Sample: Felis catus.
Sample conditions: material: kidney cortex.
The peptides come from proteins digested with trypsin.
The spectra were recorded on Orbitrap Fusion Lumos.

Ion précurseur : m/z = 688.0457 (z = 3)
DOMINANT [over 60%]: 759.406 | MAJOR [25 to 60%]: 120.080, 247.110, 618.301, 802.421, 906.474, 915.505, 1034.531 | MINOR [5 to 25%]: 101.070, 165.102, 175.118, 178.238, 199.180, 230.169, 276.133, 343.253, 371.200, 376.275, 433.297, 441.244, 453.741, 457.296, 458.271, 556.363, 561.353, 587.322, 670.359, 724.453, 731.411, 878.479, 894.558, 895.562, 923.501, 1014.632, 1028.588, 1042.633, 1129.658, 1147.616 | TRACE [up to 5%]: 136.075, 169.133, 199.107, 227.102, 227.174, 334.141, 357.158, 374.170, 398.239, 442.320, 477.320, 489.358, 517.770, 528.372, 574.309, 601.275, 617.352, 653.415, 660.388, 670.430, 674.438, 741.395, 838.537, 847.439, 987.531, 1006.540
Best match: (+229.16)-LEDTAFQILLAC(+57.02)PVSR
Reliability: 0.99
Mods: a TMT 6/10/11-plex tag on the N-terminus and carbamidomethylation on C12
Chemical formula: C89[13C]4H153N22[15N]O27S
Error: +1.0 ppm
Matched intensity: 68%
From protein: PROP1-like PPR domain-containing protein (LRPPRC, A0ABI7XU63)
Taxon: Felis catus
Measured neutral mass: 2061.115 Da
Order not fixed by the main ion series: E2-D3, T4-A5, L10-A11, P13-S15
Ions assigned: b5 at 759.406, immonium F at 120.080, y7 at 802.421, b7 at 1034.531, y8 at 915.505, b6 at 906.474, y5 at 618.301, y4 at 458.271, y9 at 1028.588, intact tag at 230.169, b3 at 587.322, internal-FQ at 276.133, b8 at 1147.616, y4-NH3 at 441.244, immonium Q at 101.070, b4-H2O at 670.359, b1 at 343.253, a5 at 731.411, y1 at 175.118, internal-IL-CO at 199.180, a6 at 878.479, internal-IL at 227.174, y5-NH3 at 601.275, b5-H2O at 741.395, a7 at 1006.540, internal-C(+57.02)PV at 357.158